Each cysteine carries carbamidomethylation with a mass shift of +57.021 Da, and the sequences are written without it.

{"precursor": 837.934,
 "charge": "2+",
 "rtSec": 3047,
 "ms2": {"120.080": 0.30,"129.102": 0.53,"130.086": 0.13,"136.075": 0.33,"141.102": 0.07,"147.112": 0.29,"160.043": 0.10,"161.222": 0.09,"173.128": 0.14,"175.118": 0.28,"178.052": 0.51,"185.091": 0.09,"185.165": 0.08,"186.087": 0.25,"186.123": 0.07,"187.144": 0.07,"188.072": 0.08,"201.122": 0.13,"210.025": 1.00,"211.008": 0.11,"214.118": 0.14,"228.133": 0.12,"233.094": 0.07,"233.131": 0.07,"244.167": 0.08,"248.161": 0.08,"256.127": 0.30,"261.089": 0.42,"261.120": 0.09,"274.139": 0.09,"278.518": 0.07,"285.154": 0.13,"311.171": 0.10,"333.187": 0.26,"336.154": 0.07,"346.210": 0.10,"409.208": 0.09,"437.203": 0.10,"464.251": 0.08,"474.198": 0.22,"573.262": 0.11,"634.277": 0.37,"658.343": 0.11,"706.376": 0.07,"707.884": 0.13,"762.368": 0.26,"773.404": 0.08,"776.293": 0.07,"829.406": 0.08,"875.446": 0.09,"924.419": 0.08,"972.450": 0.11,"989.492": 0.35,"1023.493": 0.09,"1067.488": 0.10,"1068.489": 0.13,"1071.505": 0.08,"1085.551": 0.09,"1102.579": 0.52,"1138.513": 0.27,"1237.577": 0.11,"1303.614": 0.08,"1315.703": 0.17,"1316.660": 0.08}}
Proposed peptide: MEVNVLNIKGEDTGR
Probability correct: 0.90
Modifications: none; Monoisotopic mass: 1673.8407 Da; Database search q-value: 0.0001; Order not fixed by the main ion series: M1-E2, G10-D12, T13-G14
Peak annotations: {"y10": 1102.579, "b2": 261.089, "y6": 634.277, "y9": 989.492, "y1": 175.118, "y7": 762.368, "y3": 333.187, "b4": 474.198, "y12": 1315.703, "y13^2": 707.884, "y9-17": 972.450, "y12^2": 658.343, "b5": 573.262, "y8": 875.446, "y10-17": 1085.551, "prec-17^2": 829.406, "a2": 233.094}

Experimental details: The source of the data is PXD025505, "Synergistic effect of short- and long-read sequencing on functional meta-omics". Digestion of the proteins employed trypsin. Instrument: Q Exactive HF.